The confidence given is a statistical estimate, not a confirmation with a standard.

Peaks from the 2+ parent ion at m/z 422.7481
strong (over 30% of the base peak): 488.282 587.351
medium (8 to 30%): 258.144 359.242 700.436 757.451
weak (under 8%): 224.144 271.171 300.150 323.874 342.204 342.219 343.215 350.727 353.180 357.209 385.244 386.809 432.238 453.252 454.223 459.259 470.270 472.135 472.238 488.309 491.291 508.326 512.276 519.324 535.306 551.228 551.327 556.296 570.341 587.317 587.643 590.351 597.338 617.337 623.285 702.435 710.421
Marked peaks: 258.144 [b3], 342.204 [y6-NH3^2], 342.219 [y3-NH3], 350.727 [y6^2], 357.209 [b4], 359.242 [y3], 470.270 [y4-H2O], 488.282 [y4], 587.351 [y5], 700.436 [y6], 757.451 [y7]
First choice: SGLVEALR (0.99)
Mods: none
Mass error: +0.3 ppm
Cleavages seen: 5 of 7
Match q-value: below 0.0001
Protein: PhoH-like protein (BruAb1_2128, Q57AB0)
Organism: Brucella abortus

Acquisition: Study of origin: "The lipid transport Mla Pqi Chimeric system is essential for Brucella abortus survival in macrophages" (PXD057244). The sample analysed here came from Brucella abortus. Experimental condition: material: cell lysate; extract: Strep-tag affinity pull-down of MpcA (MagStrep XT beads). The peptides come from proteins digested with trypsin. The instrument in this experiment was timsTOF Pro.